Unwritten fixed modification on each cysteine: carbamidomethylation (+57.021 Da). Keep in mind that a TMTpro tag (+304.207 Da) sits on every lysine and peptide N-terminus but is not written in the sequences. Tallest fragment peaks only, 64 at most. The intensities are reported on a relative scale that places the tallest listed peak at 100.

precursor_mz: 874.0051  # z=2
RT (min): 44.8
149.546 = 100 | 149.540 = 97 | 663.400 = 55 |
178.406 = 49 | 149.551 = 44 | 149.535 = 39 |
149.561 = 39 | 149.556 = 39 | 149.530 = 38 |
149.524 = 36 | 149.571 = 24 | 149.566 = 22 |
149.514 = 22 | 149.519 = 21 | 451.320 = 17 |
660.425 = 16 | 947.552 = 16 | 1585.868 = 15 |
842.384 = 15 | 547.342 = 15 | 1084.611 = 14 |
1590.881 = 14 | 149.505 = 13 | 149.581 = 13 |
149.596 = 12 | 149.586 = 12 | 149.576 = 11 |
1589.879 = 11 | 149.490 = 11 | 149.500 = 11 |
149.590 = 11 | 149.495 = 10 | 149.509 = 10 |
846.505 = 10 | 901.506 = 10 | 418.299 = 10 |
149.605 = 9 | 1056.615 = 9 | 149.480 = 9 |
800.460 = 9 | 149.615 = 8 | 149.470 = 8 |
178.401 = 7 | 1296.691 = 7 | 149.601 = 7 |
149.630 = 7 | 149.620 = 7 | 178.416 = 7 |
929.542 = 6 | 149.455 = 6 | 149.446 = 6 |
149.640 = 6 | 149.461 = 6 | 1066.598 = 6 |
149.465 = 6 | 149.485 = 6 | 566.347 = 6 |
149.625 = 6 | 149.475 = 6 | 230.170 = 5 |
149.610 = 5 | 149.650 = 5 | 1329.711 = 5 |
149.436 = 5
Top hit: IELWTHPDK 99%
Molecular formula: C69[13C]14H129N15[15N]4O21
Calculated monoisotopic mass: 1745.9962 Da
Precursor error: -0.3 ppm
Explained intensity: 20%
Bond coverage: 8 of 8
From protein: Adenosylhomocysteinase (AHCY, P23526)
Observed mass: 1745.996 Da
Peptide ends: one end was not made by the enzyme
Interpreted peaks:
y3+ 663.400
y1+ 451.320
b3+ 660.425
b5+ 947.552
b2+ 547.342
b6+ 1084.611
b4+ 846.505
y5+ 901.506
b1+ 418.299
a6+ 1056.615
y4+ 800.460
b8+ 1296.691
b5-H2O+ 929.542
b6-H2O+ 1066.598
y2+ 566.347
y8+ 1329.711

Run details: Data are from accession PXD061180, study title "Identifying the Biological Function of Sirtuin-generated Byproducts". The sample analysed here came from Homo sapiens. Protein digestion was performed with trypsin. Setup: Orbitrap Fusion Lumos, HCD.